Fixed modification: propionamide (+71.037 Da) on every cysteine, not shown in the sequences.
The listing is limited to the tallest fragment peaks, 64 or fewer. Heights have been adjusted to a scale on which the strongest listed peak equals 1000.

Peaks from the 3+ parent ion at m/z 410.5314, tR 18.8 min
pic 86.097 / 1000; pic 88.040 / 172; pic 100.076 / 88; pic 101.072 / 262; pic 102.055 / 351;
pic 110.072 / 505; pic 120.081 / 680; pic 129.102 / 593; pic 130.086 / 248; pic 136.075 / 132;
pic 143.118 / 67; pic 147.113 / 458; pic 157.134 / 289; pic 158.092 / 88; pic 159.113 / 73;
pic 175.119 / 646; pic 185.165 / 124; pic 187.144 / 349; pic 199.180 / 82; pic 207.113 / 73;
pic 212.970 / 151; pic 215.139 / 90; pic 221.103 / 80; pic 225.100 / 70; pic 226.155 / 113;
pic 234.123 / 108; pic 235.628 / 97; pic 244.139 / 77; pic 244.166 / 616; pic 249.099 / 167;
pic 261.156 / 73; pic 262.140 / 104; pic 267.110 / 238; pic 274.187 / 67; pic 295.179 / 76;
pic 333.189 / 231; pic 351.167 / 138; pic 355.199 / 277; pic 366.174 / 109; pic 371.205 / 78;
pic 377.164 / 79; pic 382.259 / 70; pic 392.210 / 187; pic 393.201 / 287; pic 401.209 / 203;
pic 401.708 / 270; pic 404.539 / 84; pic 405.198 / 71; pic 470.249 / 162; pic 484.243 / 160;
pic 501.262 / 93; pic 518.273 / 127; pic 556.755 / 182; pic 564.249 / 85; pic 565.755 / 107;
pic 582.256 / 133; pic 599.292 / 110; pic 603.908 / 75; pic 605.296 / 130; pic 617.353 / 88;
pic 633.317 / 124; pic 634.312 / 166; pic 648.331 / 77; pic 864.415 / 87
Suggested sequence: VEHESFQEPK
Estimated confidence: 99%
Other possibilities: -
Modified residues: none
Chemical formula: C54H80N14O19
Calculated mass: 1228.5724 Da
Error: -0.0 ppm
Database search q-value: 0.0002
Protein match: Nectin cell adhesion molecule 2 (NECTIN2, A0A3Q1MRJ9)
Protein positions: 243-252
Order taken from the database: E2-H3, E4-S5, Q7-E8
Peaks accounted for:
  101.072 imm(Q)
  102.055 imm(E)
  110.072 imm(H)
  120.081 imm(F)
  129.102 y1-H2O
  130.086 y1-NH3
  147.113 y1
  226.155 y2-H2O
  244.166 y2
  355.199 y3-H2O
  366.174 b3
  484.243 y4-NH3
  501.262 y4
  556.755 y9-H2O(2+)
  564.249 b5-H2O
  565.755 y9(2+)
  582.256 b5
  648.331 y5
  864.415 y7

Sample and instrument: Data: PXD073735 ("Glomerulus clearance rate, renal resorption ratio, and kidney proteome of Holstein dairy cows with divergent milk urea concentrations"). The biological material was derived from Bos taurus. Experimental condition: strain: German Holstein; material: kidney cortex and medulla; medium: total mixed ration, 15% crude protein. Proteins were proteolysed with trypsin. Source instrument: Q Exactive HF.